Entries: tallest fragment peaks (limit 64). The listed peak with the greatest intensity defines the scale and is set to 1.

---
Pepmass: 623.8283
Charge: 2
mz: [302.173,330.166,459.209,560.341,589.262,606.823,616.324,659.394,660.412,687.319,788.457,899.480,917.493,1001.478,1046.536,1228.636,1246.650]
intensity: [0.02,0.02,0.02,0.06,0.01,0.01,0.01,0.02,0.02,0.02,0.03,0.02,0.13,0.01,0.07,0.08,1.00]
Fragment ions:
a2 302.173
b2 330.166
b3 459.209
y5 560.341
b5 687.319
y7 788.457
y8-H2O 899.480
y8 917.493
b8 1001.478
y9 1046.536
p 1246.650
Rank 1: K(lac)EEEVSNLVK
Confidence in the match: fairly high
Alternatives: none close
Error: -2.6 ppm | Backbone bonds with an ion: 5 of 9 | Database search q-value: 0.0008 | Protein: Peroxisomal trans-2-enoyl-CoA reductase (Pecr, Q99MZ7) | Protein positions: 83-92 | Taxon: Mus musculus | Order not shown by the fragments: E4-V5, S6-L8, V9-K10

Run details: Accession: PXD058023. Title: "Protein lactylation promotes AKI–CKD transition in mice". Origin (species): Mus musculus. Recorded for this sample: material: kidney. Enzymatic digestion was performed using trypsin. Source instrument: timsTOF Pro. Fragment peaks have been charge-reduced to 1+ wherever their charge could be determined.